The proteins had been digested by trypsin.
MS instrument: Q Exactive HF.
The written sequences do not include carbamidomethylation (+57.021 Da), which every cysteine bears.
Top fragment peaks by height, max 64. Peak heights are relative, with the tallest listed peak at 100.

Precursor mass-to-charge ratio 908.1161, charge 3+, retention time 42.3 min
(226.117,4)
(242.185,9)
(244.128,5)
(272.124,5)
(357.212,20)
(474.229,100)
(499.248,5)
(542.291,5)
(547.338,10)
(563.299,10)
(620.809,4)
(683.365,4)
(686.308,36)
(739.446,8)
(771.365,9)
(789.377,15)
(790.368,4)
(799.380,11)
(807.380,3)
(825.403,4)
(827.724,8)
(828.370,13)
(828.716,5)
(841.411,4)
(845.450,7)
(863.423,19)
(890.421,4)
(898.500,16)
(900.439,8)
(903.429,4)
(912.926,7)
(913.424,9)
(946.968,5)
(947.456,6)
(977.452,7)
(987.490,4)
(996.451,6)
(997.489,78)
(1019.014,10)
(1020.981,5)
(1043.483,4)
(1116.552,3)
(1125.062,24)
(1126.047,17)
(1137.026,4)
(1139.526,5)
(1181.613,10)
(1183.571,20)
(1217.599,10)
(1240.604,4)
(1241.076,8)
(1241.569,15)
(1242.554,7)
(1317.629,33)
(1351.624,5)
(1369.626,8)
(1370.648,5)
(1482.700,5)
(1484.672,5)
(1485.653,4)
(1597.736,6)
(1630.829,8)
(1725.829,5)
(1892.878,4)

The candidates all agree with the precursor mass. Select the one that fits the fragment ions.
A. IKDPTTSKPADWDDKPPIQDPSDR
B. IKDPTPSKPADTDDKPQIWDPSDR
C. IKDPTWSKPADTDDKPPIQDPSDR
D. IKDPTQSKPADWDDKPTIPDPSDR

D, i.e. IKDPTQSKPADWDDKPTIPDPSDR. Matched b and y fragment ions: 7 for A, 6 for B, 7 for C and 24 for D.

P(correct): 0.99
Assigned peaks: 474.229 -> y4 | 997.489 -> y9 | 686.308 -> y6 | 1125.062 -> b20²⁺ | 357.212 -> b3 | 1183.571 -> y21²⁺ | 863.423 -> b15²⁺ | 1126.047 -> y20-H2O²⁺ | 898.500 -> b8 | 1241.569 -> y22²⁺+i | 789.377 -> y21³⁺ | 799.380 -> y7 | 1181.613 -> b11 | 563.299 -> y10²⁺ | 1019.014 -> b18²⁺ | 771.365 -> y13²⁺ | 242.185 -> b2 | 913.424 -> y16²⁺+i | 1241.076 -> y22²⁺ | 900.439 -> y8 | 827.724 -> y22³⁺ | 912.926 -> y16²⁺ | 1597.736 -> b14 | 1482.700 -> b13 | 499.248 -> y9²⁺ | 542.291 -> internal PTQSK | 1725.829 -> b15 | 244.128 -> internal KD | 620.809 -> y11²⁺ | 790.368 -> b14-H2O²⁺ | 683.365 -> b6 | 903.429 -> b16-NH3²⁺ | 1240.604 -> y11 | 1116.552 -> b20-NH3²⁺